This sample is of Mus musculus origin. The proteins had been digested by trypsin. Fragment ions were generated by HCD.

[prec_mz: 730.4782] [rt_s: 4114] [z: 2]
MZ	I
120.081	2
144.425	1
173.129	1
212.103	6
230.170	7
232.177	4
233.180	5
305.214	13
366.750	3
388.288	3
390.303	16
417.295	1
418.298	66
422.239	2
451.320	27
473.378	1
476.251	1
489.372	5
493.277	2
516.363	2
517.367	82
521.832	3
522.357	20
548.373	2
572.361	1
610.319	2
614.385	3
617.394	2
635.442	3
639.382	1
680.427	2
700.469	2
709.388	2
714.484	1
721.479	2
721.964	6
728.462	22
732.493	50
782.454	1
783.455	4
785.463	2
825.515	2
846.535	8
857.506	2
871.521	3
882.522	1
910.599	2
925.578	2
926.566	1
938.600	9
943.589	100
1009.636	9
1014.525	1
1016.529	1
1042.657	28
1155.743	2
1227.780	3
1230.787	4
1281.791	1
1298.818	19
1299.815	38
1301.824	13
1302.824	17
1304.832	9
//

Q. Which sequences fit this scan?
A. [+304.2071]-IVPNPLAK[+304.2071] (99%)

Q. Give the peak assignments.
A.
451.320 → y(1)
522.357 → y(2)
635.442 → y(3)
732.493 → y(4)
366.750 → y(4) 2+
846.535 → y(5)
943.589 → y(6)
1042.657 → y(7)
521.832 → y(7) 2+
418.298 → b(1)
517.367 → b(2)
728.462 → b(4)
825.515 → b(5)
938.600 → b(6)
1009.636 → b(7)
714.484 → y(4)-H2O
926.566 → y(6)-NH3
390.303 → a(1)
489.372 → a(2)
700.469 → a(4)
910.599 → a(6)
721.479 → precursor-H2O 2+
721.964 → precursor-NH3 2+
212.103 → int(PN)
422.239 → int(PNPL)
493.277 → int(PNPLA)
305.214 → intact tag

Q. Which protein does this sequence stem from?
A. Protein OSCP1 (Oscp1, Q8BHW2), residues 276 to 283.

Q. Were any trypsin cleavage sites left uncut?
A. Count: 0.

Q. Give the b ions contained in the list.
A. b1, b2, b4, b5, b6 and b7.